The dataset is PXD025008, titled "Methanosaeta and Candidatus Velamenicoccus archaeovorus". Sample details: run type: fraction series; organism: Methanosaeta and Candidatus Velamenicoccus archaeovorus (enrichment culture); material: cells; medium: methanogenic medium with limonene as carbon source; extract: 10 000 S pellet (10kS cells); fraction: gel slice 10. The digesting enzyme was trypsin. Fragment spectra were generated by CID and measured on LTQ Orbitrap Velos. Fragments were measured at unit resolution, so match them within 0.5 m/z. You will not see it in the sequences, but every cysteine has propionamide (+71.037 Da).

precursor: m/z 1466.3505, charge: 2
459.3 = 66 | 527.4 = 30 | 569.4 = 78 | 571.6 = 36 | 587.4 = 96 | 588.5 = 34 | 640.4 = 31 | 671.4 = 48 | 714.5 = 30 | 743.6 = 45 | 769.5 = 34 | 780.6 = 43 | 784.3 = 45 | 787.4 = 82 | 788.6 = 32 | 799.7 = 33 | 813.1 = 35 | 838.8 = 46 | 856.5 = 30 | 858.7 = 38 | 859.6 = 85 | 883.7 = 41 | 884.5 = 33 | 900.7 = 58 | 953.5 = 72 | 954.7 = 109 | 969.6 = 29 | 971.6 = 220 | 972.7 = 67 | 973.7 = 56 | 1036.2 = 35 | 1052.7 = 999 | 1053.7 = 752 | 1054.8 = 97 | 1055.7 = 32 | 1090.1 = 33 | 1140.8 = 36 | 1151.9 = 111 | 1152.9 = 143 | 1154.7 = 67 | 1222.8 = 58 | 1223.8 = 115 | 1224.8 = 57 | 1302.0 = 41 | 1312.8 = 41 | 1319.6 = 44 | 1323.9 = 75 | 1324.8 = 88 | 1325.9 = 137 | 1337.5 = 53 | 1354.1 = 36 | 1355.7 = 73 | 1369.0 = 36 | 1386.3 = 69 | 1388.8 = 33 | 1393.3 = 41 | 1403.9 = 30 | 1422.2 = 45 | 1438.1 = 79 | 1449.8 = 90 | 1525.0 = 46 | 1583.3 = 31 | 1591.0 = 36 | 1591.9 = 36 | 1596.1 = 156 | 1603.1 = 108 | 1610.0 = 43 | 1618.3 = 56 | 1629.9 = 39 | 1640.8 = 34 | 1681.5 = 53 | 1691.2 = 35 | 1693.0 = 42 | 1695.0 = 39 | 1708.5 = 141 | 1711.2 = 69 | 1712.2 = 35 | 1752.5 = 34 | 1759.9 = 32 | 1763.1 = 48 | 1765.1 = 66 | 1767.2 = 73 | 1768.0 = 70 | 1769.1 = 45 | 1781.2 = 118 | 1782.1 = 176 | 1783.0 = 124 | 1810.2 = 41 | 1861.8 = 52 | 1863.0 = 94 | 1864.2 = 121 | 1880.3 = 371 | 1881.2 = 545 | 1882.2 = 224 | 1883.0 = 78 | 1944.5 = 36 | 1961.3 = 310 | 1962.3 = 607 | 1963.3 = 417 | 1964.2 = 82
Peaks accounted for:
y5-H2O 569.4
y5 587.4
y7 743.6
b10-H2O 769.5
b10 787.4
b10+i 788.6
y8 856.5
b12-H2O 953.5
b12 971.6
b12+i 972.7
y10 1052.7
y10+i 1053.7
y11 1151.9
y12 1222.8
y13 1323.9
b19-H2O 1591.0
b19-H2O+i 1591.9
b21-H2O 1763.1
b21 1781.2
y19 1864.2
b22 1880.3
y20 1961.3
Match: AFIAGAGGAAALPGVIASLTAVPVLGVPIETK
ID confidence: probable
Modified residues: none | Elemental formula: C136H227N33O38 | Intensity explained: 38% | Stretches of unproven order: A1-A10, A11-L12, G14-L19, P23-V24, G26-V27, P28-K32